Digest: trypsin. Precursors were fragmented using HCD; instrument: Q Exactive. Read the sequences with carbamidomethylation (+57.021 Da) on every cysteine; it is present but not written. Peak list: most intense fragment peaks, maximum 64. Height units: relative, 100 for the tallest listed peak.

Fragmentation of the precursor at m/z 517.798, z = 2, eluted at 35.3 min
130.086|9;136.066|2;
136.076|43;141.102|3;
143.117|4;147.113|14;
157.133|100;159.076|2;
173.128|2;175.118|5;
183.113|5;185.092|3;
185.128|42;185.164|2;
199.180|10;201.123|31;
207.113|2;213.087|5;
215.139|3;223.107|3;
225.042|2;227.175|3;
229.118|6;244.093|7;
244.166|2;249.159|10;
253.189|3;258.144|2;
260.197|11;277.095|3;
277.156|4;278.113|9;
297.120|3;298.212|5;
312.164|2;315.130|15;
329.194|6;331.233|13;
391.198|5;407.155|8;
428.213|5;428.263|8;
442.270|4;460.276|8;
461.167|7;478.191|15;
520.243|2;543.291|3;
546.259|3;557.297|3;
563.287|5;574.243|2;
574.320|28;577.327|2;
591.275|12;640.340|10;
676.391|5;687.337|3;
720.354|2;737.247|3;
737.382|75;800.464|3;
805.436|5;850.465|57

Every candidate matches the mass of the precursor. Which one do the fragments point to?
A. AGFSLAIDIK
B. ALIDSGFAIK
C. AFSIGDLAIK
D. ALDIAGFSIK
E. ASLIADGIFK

Answer: B
Counting the matched b and y ions gives 2 for A, 8 for B, 4 for C, 4 for D and 2 for E.

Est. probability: 0.99
Fragment annotation:
y_1-NH3 130.086
y_1 147.113
a_2 157.133
b_2 185.128
int. LI-CO 199.180
int. ID-CO 201.123
int. LI 227.175
int. ID 229.118
y_2 260.197
b_3 298.212
y_3 331.233
int. DSGF 407.155
b_6 557.297
y_7-NH3 720.354
y_7 737.382
y_8 850.465